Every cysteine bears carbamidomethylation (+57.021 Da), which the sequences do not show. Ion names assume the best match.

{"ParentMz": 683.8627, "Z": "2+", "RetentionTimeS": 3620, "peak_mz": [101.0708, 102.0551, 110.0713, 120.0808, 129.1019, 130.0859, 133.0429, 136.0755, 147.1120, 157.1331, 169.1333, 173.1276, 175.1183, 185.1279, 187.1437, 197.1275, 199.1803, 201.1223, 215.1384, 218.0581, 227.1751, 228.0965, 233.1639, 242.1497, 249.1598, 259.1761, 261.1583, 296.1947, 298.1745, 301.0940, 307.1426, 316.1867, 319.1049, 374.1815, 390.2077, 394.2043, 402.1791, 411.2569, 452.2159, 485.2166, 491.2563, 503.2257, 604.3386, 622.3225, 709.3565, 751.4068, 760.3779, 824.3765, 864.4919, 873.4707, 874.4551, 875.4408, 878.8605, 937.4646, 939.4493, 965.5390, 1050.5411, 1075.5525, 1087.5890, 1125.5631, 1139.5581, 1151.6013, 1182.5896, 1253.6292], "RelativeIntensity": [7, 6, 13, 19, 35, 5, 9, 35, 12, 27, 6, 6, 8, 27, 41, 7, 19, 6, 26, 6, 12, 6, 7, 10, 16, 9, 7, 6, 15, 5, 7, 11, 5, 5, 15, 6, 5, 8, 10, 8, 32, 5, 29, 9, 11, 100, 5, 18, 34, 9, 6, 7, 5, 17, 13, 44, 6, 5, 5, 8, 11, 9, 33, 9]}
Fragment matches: 120.0808: immonium F, 133.0429: immonium C(cam), 157.1331: a2, 175.1183: y1, 185.1279: b2, 218.0581: int GC, 233.1639: int IF-CO, 242.1497: b3, 261.1583: int IF, 301.0940: int GCT-H2O, 319.1049: int GCT, 374.1815: a4, 390.2077: y4, 402.1791: b4, 485.2166: b5-H2O, 491.2563: y5, 503.2257: b5, 604.3386: y6, 751.4068: y7, 864.4919: y8, 965.5390: y9, 1125.5631: y10, 1182.5896: y11, 1253.6292: y12
Interpretation: LAGCTIFITGASR, 0.99
Modified residues: only the fixed ones
Matched intensity: 50%
Bonds covered: 10 of 12
Observed mass: 1365.711 Da
Order taken from the database: G10-S12
Probably co-isolated: TLTIIDSGIGM(+15.99)TK, 2+, precursor 683.37. Ions: 147.1120: y1, 215.1384: b2, 316.1867: b3, 452.2159: y4, 622.3225: y6, 709.3565: y7, 824.3765: y8, 937.4646: y9, 1050.5411: y10, 1151.6013: y11

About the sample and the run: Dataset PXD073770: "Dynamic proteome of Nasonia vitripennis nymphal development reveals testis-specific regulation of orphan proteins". organism=Nasonia vitripennis. For digestion, trypsin was used. Note that the instrument was Q Exactive HF.